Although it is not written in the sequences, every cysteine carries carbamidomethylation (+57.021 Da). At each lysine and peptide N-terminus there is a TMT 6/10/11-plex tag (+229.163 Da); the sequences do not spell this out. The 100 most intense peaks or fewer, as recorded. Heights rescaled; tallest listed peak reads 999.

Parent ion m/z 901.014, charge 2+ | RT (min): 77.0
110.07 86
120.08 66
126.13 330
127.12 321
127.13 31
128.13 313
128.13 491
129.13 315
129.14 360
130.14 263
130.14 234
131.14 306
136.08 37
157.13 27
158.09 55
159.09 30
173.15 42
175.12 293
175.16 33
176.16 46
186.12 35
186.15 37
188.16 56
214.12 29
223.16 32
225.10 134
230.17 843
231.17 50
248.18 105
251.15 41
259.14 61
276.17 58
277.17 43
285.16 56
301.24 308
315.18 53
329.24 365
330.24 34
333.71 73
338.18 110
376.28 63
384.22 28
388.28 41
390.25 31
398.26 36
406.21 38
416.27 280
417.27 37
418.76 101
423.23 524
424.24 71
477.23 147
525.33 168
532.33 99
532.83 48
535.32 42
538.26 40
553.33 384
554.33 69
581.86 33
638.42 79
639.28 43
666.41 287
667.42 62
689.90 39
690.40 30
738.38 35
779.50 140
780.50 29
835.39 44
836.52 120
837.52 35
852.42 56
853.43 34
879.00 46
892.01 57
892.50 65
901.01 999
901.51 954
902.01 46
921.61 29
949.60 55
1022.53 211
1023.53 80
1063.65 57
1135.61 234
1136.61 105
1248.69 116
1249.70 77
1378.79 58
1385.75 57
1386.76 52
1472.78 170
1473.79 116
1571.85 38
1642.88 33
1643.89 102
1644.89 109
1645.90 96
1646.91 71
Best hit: VSHLLGINVTDFTR
Posterior probability: 90%
Explained intensity: 89% | Source protein: Myosin-9 (Myh9, Q8VDD5) | Position in protein: 374-387 | Species: Mus musculus | Stretches of unproven order: none
Ions assigned:
110.07  Imm-H
120.08  Imm-F
126.13  reporter
127.12  reporter
127.13  reporter
128.13  reporter
128.13  reporter
129.13  reporter
129.14  reporter
130.14  reporter
130.14  reporter
131.14  reporter
158.09  y1-NH3
175.12  y1
186.12  internal-NV-CO
214.12  internal-NV
223.16  internal-HL-CO
225.10  internal-SH
230.17  whole tag
231.17  whole tag isotope
251.15  internal-HL
259.14  y2-NH3
276.17  y2
285.16  internal-GIN
301.24  a1
329.24  b1
330.24  b1 isotope
338.18  internal-SHL
384.22  internal-GINV
388.28  a2
398.26  b2-H2O
406.21  y3-NH3
416.27  b2
417.27  b2 isotope
423.23  y3
424.24  y3 isotope
525.33  a3
532.33  b8++
532.83  b8++ isotope
535.32  b3-H2O
538.26  y4
553.33  b3
554.33  b3 isotope
581.86  b9++
638.42  a4
666.41  b4
667.42  b4 isotope
689.90  b11++
690.40  b11++ isotope
738.38  y6
779.50  b5
780.50  b5 isotope
835.39  y7-NH3
836.52  b6
837.52  b6 isotope
852.42  y7
853.43  y7 isotope
892.01  prec-H2O++
892.50  prec-H2O++ isotope
901.01  prec++
901.51  prec++ isotope
902.01  prec++ 2nd isotope
921.61  a7
949.60  b7
1022.53  y9
1023.53  y9 isotope
1063.65  b8
1135.61  y10
1136.61  y10 isotope
1248.69  y11
1249.70  y11 isotope
1378.79  b11
1385.75  y12
1386.76  y12 isotope
1472.78  y13
1473.79  y13 isotope

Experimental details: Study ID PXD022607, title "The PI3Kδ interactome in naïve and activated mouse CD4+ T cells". Sample: Mus musculus. Digestion of the proteins employed trypsin. Run on Q Exactive Plus, fragmented with HCD.